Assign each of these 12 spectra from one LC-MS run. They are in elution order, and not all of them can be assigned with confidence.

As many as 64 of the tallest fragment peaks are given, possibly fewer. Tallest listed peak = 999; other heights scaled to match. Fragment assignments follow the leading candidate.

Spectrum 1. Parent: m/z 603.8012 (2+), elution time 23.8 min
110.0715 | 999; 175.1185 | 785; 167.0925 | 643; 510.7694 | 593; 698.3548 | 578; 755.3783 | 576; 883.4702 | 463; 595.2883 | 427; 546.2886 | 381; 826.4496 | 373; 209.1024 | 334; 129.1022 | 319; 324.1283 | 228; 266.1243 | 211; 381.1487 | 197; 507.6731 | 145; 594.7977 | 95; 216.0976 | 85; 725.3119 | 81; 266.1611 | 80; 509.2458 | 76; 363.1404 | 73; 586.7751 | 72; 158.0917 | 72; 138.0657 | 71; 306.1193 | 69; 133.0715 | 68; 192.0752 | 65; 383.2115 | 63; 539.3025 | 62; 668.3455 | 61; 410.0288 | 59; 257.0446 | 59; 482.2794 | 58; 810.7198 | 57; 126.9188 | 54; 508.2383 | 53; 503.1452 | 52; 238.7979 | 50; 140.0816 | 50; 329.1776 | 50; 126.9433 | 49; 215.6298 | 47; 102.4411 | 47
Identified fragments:
175.1185: y1 +R
383.2115: y3 +AH
482.2794: y4 +V
698.3548: y6 +SE
826.4496: y7 +K
510.7694: y8^2+ +H[+57.0215]
546.2886: y9^2+ +A
381.1487: b3 +DAH[+57.0215]
509.2458: b4 +K
725.3119: b6 +SE
158.0917: y1-NH3
363.1404: b3-H2O
508.2383: b9-NH3^2+
594.7977: p-H2O^2+
595.2883: p-NH3^2+
209.1024: int(AH)
266.1243: int(AH[+57.0215])
110.0715: immonium H
First choice: DAH[+57.0215]KSEVAHR
Estimated probability: 50%
Next best: DAHKSE[+57.0215]VAHR, probability 10%; DAHKSEVAH[+57.0215]R, probability 5%

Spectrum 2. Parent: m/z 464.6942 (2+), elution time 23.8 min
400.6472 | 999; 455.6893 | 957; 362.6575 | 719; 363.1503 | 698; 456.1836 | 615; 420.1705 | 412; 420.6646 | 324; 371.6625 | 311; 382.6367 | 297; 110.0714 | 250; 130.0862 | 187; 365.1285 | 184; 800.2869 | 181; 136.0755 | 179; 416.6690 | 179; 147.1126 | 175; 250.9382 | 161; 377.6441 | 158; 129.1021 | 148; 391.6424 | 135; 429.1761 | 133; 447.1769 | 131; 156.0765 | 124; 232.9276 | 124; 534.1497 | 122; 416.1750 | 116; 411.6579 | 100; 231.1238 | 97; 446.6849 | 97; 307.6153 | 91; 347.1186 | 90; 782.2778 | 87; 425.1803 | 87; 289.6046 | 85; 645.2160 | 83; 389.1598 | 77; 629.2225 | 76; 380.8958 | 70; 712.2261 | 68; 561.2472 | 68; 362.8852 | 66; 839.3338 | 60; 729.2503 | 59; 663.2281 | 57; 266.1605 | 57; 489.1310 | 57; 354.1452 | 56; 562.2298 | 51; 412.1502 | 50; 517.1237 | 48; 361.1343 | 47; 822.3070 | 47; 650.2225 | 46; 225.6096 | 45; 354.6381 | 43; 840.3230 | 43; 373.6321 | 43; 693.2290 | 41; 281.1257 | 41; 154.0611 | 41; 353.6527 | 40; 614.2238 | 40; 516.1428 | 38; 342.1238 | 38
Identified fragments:
147.1126: y1 +K
371.6625: y5^2+
429.1761: y6^2+ +D
517.1237: b4
645.2160: b5 +K
782.2778: b6 +H
391.6424: b6^2+
129.1021: y1-H2O
130.0862: y1-NH3
266.1605: y2-H2O
561.2472: y4-H2O
562.2298: y4-NH3
281.1257: y4-H2O^2+
362.6575: y5-H2O^2+
363.1503: y5-NH3^2+
839.3338: y6-H2O
840.3230: y6-NH3
420.1705: y6-H2O^2+
420.6646: y6-NH3^2+
382.6367: b6-H2O^2+
489.1310: a4
455.6893: p-H2O^2+
456.1836: p-NH3^2+
110.0714: immonium H
136.0755: immonium Y
First choice: ADYEKHK with a calcium ion in place of two protons (+37.947 Da) (unlocalised)
Estimated probability: 90%

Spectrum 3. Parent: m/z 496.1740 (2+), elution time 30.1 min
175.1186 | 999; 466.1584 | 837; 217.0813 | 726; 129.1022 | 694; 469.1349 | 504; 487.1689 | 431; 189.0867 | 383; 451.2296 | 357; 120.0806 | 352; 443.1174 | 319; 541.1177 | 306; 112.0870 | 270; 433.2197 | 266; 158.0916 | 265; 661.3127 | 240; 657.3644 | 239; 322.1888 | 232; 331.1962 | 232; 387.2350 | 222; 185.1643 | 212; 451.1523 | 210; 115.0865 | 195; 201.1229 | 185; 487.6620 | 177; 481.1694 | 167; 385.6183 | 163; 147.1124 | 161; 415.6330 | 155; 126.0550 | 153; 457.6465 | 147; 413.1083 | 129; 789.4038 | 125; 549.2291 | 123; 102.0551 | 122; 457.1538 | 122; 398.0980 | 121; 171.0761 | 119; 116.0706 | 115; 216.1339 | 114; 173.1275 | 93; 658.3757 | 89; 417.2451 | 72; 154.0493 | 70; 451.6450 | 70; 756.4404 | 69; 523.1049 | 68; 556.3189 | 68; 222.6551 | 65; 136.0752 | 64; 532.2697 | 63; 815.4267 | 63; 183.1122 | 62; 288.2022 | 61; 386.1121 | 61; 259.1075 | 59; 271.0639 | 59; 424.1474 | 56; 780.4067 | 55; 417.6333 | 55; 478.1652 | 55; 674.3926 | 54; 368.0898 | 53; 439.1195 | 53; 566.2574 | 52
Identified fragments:
175.1186: y1 +R
322.1888: y2 +F
451.2296: y3 +E
566.2574: y4 +D
424.1474: y6^2+ +NE[+37.9469]
259.1075: b3 +SGN
541.1177: b5 +E[+37.9469]D
158.0916: y1-NH3
433.2197: y3-H2O
549.2291: y4-NH3
415.6330: y6-NH3^2+
523.1049: b5-H2O
487.1689: p-H2O^2+
487.6620: p-NH3^2+
102.0551: immonium E
112.0870: immonium R-NH3
120.0806: immonium F
First choice: SGNEDEFR with a calcium ion in place of two protons (+37.947 Da); the site is not settled
Estimated probability: 90%

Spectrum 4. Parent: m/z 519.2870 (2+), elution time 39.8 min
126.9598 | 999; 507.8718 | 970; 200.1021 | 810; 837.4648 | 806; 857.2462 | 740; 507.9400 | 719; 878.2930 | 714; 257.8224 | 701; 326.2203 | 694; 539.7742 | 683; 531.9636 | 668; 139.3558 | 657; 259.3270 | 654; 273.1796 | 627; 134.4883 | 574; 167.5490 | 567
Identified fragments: no assignments
First choice: unknown

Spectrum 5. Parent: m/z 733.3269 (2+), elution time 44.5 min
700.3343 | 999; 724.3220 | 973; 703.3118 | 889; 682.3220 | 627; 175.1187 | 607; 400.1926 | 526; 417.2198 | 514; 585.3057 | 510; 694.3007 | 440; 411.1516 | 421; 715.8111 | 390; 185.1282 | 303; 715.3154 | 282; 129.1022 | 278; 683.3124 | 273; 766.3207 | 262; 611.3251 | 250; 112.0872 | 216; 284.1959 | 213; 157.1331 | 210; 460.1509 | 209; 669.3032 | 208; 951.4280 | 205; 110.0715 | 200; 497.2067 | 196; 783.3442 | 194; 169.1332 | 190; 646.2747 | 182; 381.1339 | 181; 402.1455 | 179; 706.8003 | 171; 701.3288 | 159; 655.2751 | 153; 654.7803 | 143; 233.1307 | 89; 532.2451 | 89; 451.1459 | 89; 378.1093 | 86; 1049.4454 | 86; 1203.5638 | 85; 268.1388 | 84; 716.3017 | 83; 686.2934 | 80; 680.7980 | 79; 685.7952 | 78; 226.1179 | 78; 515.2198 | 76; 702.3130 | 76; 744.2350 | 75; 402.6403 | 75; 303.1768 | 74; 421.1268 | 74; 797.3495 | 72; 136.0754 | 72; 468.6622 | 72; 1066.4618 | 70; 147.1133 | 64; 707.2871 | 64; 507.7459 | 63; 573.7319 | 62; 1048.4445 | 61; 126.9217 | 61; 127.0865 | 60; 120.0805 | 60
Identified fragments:
175.1187: y1 +R
303.1768: y2 +Q
417.2198: y3 +N
532.2451: y4 +D
669.3032: y5 +H
783.3442: y6 +N
468.6622: y7^2+ +D[+37.9469]
185.1282: b2 +AL
284.1959: b3 +V
683.3124: b6 +FVD[+37.9469]
797.3495: b7 +N
1049.4454: b9 +HD
646.2747: b11^2+ +NQ
400.1926: y3-NH3
515.2198: y4-NH3
766.3207: y6-NH3
460.1509: y7-NH3^2+
573.7319: b10-NH3^2+
157.1331: a2
724.3220: p-H2O^2+
110.0715: immonium H
112.0872: immonium R-NH3
120.0805: immonium F
First choice: ALVFVDNHDNQR plus a calcium ion in place of two protons (+37.947 Da), site not determined
Estimated probability: 90%

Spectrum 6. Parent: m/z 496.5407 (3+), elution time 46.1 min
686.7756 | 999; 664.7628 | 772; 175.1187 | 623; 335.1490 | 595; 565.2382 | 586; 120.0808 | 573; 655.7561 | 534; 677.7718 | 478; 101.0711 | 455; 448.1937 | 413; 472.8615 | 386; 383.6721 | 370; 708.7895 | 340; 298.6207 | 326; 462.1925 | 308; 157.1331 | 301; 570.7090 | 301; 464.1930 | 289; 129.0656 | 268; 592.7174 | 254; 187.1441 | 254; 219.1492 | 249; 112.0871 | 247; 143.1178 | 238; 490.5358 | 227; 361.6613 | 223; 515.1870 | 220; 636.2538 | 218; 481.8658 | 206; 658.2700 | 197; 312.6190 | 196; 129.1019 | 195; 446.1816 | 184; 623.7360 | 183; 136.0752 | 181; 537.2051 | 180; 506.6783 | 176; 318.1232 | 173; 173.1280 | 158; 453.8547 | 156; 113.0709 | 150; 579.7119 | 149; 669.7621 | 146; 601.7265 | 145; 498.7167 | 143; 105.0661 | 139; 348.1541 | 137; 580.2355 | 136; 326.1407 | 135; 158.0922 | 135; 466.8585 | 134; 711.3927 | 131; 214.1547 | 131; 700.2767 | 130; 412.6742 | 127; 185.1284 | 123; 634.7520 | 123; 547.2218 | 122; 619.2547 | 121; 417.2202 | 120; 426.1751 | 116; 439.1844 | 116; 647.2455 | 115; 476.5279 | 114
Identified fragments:
175.1187: y1 +R
335.1490: y2 +C[+57.0215]
464.1930: y3 +E
565.2382: y4 +T
623.7360: y10^2+
453.8547: y11^3+ +L
708.7895: y12^2+ +G
472.8615: y12^3+
129.0656: b2 +AG
158.0922: y1-NH3
318.1232: y2-NH3
446.1816: y3-H2O
700.2767: y12-NH3^2+
101.0711: a2
214.1547: a3
490.5358: p-H2O^3+
112.0871: immonium R-NH3
First choice: AGLENTVAETEC[+57.0215]R with a calcium ion in place of two protons (+37.947 Da) (unlocalised)
Estimated probability: 90%
Protein: Keratin, type I cytoskeletal 13 (KRT13, P13646)

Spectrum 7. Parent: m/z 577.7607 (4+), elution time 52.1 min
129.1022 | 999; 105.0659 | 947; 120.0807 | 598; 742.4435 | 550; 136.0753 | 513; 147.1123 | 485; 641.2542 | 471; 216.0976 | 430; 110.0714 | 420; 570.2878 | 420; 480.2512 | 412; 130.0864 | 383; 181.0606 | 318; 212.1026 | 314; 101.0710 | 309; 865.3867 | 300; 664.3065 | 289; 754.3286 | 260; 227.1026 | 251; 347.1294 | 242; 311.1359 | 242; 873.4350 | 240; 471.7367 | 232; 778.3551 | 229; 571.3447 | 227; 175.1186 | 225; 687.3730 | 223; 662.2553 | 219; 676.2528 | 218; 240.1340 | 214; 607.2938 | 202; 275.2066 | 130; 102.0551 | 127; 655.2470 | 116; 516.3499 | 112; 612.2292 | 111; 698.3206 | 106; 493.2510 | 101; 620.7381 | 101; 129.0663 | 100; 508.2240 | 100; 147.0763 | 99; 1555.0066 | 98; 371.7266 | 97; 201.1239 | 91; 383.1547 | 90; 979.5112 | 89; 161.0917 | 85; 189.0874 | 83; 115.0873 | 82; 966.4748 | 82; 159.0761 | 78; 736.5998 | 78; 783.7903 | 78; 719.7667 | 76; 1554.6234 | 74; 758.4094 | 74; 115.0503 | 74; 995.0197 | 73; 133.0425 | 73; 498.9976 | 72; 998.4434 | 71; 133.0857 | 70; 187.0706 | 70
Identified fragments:
147.1123: y1 +K
275.2066: y2 +K
516.3499: y4 +LQ
742.4435: y6 +PE
371.7266: y6^2+
998.4434: y16^2+
698.3206: y17^3+ +P
216.0976: b2 +SQ
655.2470: b11^2+
719.7667: b12^2+ +E
783.7903: b13^2+ +Q
129.1022: y1-H2O
130.0864: y1-NH3
101.0710: immonium Q
102.0551: immonium E
110.0714: immonium H
120.0807: immonium F
133.0425: immonium C(cam)
First choice: SQPNLDTC[+57.0215]AFHEQPELQKK with a calcium ion in place of two protons (+37.947 Da) (unlocalised)
Estimated probability: 40%

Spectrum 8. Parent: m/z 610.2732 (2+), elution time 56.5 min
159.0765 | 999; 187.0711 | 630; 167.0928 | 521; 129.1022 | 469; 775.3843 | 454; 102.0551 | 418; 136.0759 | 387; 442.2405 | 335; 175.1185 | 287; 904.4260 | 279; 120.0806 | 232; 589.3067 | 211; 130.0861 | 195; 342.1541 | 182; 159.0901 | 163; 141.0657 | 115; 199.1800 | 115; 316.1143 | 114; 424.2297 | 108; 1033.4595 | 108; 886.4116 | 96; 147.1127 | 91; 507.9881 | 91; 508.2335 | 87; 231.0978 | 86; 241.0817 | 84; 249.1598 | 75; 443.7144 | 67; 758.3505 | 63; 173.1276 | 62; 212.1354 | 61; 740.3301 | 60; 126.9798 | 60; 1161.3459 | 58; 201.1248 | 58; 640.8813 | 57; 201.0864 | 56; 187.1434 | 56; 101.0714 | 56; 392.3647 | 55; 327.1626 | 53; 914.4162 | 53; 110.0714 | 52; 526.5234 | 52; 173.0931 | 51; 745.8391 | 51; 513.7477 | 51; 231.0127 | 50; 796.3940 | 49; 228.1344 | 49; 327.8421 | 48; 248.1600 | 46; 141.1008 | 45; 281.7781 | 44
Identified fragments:
147.1127: y1 +K
248.1600: y2 +T
442.2405: y3 +H[+57.0215]
589.3067: y4 +F
775.3843: y5 +W
904.4260: y6 +E
1033.4595: y7 +E
187.0711: b2 +DA
316.1143: b3 +E
129.1022: y1-H2O
130.0861: y1-NH3
424.2297: y3-H2O
758.3505: y5-NH3
886.4116: y6-H2O
443.7144: y6-H2O^2+
508.2335: y7-H2O^2+
159.0765: a2
173.0931: int(AE-CO)
201.0864: int(AE)
342.1541: int(FH[+57.0215])
102.0551: immonium E
110.0714: immonium H
120.0806: immonium F
159.0901: immonium W
First choice: DAEEWFH[+57.0215]TK
Estimated probability: 90%
Cleavages seen: 7 of 8 | Protein: Keratin, type I cytoskeletal 13 (KRT13, P13646) | Order taken from the database: D1-A2

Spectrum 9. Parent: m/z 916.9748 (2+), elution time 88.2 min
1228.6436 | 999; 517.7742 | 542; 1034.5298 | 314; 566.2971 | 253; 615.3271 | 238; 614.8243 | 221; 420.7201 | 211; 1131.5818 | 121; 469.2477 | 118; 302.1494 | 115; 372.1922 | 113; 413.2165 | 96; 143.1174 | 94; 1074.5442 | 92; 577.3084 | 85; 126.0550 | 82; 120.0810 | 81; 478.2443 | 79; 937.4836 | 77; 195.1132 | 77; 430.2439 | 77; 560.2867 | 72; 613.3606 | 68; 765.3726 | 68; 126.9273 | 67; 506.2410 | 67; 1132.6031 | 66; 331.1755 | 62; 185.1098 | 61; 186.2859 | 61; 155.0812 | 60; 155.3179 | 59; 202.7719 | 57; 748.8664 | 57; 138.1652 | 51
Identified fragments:
937.4836: y9
469.2477: y9^2+
1034.5298: y10 +P
517.7742: y10^2+
1131.5818: y11 +P
566.2971: y11^2+
1228.6436: y12 +P
614.8243: y12^2+
302.1494: b3 +FGP
506.2410: b5 +GF
478.2443: a5
155.0812: int(GP)
195.1132: int(PP)
120.0810: immonium F
615.3271: y12^2+ isotope
First choice: FGPGFVPPPPPPPYGPGR
Estimated probability: 90%
Cleavages seen: 6 of 17 | Protein: Submaxillary gland androgen-regulated protein 3B (SMR3B, P02814) | Order taken from the database: F1-P3, G4-F5, P10-R18

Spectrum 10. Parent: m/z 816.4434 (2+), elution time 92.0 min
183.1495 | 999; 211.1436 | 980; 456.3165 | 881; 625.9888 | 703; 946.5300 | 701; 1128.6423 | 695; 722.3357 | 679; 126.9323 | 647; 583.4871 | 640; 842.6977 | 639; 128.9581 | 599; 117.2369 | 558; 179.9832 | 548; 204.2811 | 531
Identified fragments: no assignments
First choice: unassigned

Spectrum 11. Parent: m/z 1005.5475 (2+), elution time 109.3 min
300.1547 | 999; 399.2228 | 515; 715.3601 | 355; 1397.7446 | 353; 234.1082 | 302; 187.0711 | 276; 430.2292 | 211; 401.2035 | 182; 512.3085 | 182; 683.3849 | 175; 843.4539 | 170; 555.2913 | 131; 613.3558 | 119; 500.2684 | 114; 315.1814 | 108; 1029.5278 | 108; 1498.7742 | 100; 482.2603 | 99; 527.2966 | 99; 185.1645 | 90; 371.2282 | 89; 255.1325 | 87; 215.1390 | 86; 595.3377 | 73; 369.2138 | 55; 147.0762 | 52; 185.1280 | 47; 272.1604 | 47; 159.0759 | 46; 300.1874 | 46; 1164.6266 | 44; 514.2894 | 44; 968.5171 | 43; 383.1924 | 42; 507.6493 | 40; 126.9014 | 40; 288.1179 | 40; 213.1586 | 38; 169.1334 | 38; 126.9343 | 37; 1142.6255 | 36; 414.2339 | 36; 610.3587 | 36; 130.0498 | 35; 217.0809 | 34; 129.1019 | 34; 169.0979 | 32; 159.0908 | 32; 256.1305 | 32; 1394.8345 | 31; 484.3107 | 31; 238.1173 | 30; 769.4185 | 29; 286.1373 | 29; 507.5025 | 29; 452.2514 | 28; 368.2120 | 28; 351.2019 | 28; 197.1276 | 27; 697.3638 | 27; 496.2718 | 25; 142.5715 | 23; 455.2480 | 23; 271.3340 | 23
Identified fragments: no assignments
First choice: no reliable match

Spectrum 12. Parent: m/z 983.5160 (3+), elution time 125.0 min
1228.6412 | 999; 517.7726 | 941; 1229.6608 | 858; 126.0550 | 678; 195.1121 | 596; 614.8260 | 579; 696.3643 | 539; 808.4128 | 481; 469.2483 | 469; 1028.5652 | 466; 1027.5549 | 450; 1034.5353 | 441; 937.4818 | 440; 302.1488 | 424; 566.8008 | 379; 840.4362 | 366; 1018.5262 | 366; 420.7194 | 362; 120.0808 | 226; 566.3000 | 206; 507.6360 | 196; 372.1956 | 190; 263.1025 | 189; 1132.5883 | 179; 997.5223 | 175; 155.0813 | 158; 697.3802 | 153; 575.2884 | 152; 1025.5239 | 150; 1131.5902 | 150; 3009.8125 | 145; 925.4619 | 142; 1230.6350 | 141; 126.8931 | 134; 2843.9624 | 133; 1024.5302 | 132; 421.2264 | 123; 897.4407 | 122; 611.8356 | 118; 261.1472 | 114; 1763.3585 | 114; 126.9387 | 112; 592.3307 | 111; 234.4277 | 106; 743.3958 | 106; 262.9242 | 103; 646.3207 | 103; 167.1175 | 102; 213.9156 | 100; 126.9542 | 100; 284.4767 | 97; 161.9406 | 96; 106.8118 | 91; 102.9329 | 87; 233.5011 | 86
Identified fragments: no assignments
First choice: none found

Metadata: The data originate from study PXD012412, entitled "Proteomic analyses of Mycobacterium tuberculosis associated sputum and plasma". Species in the dataset: Mycobacterium tuberculosis and Homo sapiens. Proteomic survey of sputum and blood plasma from people with active tuberculosis, latent tuberculosis and healthy individuals, aiming to find biomarkers that distinguish infection outcomes. Recorded for this sample: extract: FASP tryptic digest. Peptides were generated by digestion with trypsin. Fragmentation by HCD; spectra measured on Q Exactive.